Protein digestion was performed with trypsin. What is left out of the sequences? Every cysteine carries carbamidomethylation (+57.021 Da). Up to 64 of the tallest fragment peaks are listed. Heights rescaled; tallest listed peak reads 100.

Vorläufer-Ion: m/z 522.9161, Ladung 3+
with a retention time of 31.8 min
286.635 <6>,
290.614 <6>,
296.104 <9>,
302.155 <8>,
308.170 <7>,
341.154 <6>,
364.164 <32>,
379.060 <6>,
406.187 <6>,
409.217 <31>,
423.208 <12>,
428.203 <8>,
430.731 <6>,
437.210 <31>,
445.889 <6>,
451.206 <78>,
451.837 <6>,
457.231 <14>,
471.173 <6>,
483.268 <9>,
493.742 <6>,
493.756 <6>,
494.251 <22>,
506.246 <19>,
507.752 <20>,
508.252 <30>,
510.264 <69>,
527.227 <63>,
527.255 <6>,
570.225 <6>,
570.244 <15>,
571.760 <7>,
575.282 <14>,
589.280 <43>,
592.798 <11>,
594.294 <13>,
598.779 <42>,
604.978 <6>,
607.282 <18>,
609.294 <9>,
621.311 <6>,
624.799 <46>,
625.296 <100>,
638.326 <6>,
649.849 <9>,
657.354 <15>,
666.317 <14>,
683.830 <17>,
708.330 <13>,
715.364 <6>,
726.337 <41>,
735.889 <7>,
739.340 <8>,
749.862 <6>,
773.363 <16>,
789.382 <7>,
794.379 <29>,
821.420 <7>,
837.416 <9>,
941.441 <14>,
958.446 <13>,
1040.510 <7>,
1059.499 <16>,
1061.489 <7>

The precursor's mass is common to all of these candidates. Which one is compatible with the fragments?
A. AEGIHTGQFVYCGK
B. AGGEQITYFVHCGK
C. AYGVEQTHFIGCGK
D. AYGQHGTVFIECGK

(A)
The b and y ions that match come to 13 for A, 2 for B, 1 for C and 1 for D.

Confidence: 99%
Fragment assignments: [(308.170, "int GIH"), (364.164, "y3+"), (409.217, "int GIHT"), (437.210, "int EGIH"), (508.252, "b5+"), (527.227, "y4+"), (598.779, "y10++"), (609.294, "b6+"), (638.326, "a7+"), (666.317, "b7+"), (683.830, "y12++"), (739.340, "y13-H2O++"), (773.363, "y6+"), (794.379, "b8+"), (941.441, "b9+"), (958.446, "y8+"), (1040.510, "b10+"), (1059.499, "y9+")]